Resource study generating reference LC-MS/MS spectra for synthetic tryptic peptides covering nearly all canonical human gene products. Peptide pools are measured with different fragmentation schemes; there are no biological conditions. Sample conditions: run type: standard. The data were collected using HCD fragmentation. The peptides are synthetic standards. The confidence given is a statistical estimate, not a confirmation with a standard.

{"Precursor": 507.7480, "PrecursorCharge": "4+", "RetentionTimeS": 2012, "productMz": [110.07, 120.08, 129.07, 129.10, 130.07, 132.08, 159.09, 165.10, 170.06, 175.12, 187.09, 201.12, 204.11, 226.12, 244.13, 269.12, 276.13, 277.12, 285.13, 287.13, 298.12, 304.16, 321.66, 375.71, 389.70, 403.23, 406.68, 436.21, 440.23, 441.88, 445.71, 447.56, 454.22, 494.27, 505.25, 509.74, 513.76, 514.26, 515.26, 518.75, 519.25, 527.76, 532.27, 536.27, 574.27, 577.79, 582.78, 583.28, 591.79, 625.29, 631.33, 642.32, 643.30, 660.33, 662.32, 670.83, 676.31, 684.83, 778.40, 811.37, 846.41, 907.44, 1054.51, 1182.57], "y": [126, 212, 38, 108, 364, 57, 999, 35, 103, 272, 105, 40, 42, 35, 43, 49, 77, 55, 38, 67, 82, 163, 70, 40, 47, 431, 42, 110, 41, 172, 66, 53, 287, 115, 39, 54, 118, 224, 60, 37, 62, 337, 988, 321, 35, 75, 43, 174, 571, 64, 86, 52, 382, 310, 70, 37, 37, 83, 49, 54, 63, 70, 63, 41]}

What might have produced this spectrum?
#1 KDIHHFEFQWQEVER: very high, 99%

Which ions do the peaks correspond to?
110.07: immonium H, 120.08: immonium F, 159.09: immonium W, 175.12: y1, 226.12: b2-H2O, 244.13: b2, 276.13: internal FQ, 277.12: internal FE, 285.13: internal HF, 287.13: y2-NH3, 304.16: y2, 321.66: y5-H2O++, 389.70: b6++, 403.23: y3, 445.71: b7-NH3++, 454.22: b7++, 494.27: b4, 514.26: y4-H2O, 518.75: b8-H2O++, 519.25: b8-NH3++, 527.76: b8++, 532.27: y4, 582.78: b9-H2O++, 583.28: b9-NH3++, 591.79: b9++, 631.33: b5, 642.32: y5-H2O, 643.30: y5-NH3, 660.33: y5, 676.31: b10-NH3++, 684.83: b10++, 778.40: b6, 846.41: y6, 907.44: b7, 1054.51: b8, 1182.57: b9

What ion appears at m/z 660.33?
m/z 660.33 is assigned as y5, that is, the last 5 residues (QEVER), charge 1+.

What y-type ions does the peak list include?
y1, y2, y3, y4, y5 and y6.